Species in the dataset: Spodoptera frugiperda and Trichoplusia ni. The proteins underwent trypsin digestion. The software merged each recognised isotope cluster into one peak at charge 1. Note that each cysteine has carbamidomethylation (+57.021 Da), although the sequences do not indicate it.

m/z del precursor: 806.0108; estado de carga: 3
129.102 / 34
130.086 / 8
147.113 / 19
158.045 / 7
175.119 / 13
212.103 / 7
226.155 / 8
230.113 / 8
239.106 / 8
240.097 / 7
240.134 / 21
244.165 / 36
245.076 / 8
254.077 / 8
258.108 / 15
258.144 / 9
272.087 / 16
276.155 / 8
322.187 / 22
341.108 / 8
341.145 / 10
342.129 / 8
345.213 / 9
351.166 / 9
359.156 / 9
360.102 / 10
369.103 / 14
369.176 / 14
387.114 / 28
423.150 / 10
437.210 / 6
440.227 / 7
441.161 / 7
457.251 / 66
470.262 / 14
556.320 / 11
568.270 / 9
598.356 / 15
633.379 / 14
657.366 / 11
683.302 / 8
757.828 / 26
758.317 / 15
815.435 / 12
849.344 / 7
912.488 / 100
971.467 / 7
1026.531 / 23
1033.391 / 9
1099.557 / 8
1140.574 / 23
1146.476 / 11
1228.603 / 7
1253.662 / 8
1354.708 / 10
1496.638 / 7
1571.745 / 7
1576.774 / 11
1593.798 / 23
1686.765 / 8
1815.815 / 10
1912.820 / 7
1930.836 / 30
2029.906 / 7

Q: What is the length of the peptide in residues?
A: Number of residues: 20.

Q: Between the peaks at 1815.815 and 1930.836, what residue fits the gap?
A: The distance between the peaks is 115.021, which fits the residue mass of aspartate (D), 115.027.

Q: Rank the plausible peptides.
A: (+27.99)-ENDVDEDEDVEKEEDKPEPK
Confidence in the match: 0.85

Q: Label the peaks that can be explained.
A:
| m/z | ion |
|---|---|
| 147.113 | y1 +K |
| 244.165 | y2 +P |
| 470.262 | y4 +PE |
| 598.356 | y5 +K |
| 971.467 | y8 +EED |
| 1099.557 | y9 +K |
| 1228.603 | y10 +E |
| 1571.745 | y13 +EDV |
| 1686.765 | y14 +D |
| 1815.815 | y15 +E |
| 1930.836 | y16 +D |
| 2029.906 | y17 +V |
| 158.045 | b1 +(+27.99)-E |
| 272.087 | b2 +N |
| 387.114 | b3 +D |
| 129.102 | y1-H2O |
| 130.086 | y1-NH3 |
| 226.155 | y2-H2O |
| 1912.820 | y16-H2O |
| 254.077 | b2-H2O |
| 369.103 | b3-H2O |
| 360.102 | int DED |

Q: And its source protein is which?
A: DNA-(apurinic or apyrimidinic site) endonuclease (SFRICE_013335, A0A2H1W153, Spodoptera frugiperda), residues 229 to 248 (other genes whose proteins hold it: 1).